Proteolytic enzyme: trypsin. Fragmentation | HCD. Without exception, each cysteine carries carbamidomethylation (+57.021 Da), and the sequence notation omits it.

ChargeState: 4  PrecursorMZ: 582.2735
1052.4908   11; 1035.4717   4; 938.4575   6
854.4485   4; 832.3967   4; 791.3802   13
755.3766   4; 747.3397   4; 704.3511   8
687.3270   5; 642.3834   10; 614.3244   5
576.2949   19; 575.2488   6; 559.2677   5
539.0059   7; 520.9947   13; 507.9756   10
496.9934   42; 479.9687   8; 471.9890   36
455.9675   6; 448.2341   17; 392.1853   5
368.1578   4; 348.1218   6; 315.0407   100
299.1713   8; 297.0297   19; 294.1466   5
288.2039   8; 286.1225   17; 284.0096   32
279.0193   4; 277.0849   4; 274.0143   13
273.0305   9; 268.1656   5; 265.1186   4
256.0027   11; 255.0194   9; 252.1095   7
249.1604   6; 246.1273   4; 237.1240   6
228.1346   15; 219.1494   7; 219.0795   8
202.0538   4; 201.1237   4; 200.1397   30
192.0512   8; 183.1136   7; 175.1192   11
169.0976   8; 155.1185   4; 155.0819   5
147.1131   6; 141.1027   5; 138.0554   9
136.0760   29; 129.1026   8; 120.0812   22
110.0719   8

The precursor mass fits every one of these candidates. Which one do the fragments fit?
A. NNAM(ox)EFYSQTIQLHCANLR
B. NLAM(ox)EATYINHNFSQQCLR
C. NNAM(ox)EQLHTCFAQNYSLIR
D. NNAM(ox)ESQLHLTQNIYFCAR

NLAM(ox)EATYINHNFSQQCLR, choice B. Number of matched b and y ions: 2 for A, 12 for B, 3 for C and 1 for D.

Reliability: very strong, 99%
Fragment annotation: 200.14 (a2), 136.08 (Y immonium), 120.08 (F immonium), 576.29 (y4), 448.23 (y3), 228.13 (b2), 791.38 (y6), 1052.49 (y8), 175.12 (y1), 110.07 (H immonium), 704.35 (y5), 288.20 (y2), 299.17 (b3), 938.46 (y7), 348.12 (int(AM(ox)E)), 575.25 (b5), 687.33 (y5-17), 559.27 (y4-17), 1035.47 (y8-17), 832.40 (y13-17(2+)), 747.34 (b7)